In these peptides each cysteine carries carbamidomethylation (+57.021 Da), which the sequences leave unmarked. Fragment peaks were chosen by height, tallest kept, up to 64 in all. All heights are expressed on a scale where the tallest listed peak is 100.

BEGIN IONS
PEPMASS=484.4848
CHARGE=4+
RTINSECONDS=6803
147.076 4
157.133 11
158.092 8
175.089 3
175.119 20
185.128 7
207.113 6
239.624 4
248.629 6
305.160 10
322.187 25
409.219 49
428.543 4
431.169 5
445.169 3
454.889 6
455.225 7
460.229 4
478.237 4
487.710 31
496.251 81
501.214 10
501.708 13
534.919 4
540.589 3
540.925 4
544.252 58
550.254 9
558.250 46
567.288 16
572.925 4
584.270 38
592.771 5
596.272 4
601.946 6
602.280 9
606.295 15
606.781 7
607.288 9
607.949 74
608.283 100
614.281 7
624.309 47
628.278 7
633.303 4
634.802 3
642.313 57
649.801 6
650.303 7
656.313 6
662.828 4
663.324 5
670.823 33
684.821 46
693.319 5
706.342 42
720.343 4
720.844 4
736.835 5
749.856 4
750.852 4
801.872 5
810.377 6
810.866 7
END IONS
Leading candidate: LAMQEFMILPVGASSFR plus a calcium ion in place of two protons (+37.947 Da), site not determined
Chance of being right: 90%
Measured neutral mass: 1933.910 Da
Peaks accounted for: y4 at 496.251, y3 at 409.219, y6 at 624.309, y2 at 322.187, y1 at 175.119, y5 at 567.288, y6-H2O at 606.295, a2 at 157.133, y2-NH3 at 305.160, y6-NH3 at 607.288, y1-NH3 at 158.092, b2 at 185.128, y14++ at 810.377, y4++ at 248.629, y14-NH3++ at 801.872, y4-H2O at 478.237, y4-H2O++ at 239.624

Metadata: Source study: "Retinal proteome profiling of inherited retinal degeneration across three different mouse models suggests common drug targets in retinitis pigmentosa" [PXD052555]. Organism: Mus musculus. Sample conditions: material: retina; genotype: Pde6b rd10 homozygous; health: retinitis pigmentosa model; time: postnatal day 38; setting: dark rearing to postnatal day 28, then cyclic light rearing for 9 days; sex: male. The enzyme used for digestion was trypsin. Fragment spectra were generated by HCD and measured on Q Exactive.